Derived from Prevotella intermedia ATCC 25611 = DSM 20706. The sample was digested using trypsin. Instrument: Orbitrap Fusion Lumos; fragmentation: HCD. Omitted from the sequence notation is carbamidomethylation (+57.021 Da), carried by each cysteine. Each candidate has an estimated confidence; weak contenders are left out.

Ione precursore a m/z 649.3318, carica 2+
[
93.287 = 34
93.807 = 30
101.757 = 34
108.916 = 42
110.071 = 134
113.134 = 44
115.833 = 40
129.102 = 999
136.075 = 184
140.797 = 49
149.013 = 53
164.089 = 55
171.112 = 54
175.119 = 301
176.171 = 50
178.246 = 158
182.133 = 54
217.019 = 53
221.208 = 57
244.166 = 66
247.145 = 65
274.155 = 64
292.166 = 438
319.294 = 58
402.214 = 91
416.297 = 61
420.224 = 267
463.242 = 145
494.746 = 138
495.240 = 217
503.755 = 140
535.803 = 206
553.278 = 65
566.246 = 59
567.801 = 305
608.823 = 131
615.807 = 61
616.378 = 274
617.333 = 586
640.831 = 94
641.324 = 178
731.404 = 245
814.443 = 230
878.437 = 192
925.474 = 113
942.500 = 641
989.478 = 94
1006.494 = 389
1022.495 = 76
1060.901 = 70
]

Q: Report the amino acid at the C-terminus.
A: R, arginine.

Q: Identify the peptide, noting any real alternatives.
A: YKQM[Oxidation]DAELKR (very strong, 99%)

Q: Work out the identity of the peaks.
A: 175.119 y1, 416.297 y3, 616.378 y5, 731.404 y6, 878.437 y7, 1006.494 y8, 503.755 y8(2+), 567.801 y9(2+), 292.166 b2, 420.224 b3, 814.443 y7-CH4SO, 942.500 y8-CH4SO, 989.478 y8-NH3, 494.746 y8-H2O(2+), 495.240 y8-NH3(2+), 535.803 y9-CH4SO(2+), 274.155 b2-H2O, 402.214 b3-H2O, 617.333 parent-CH4SO(2+), 136.075 imm. Y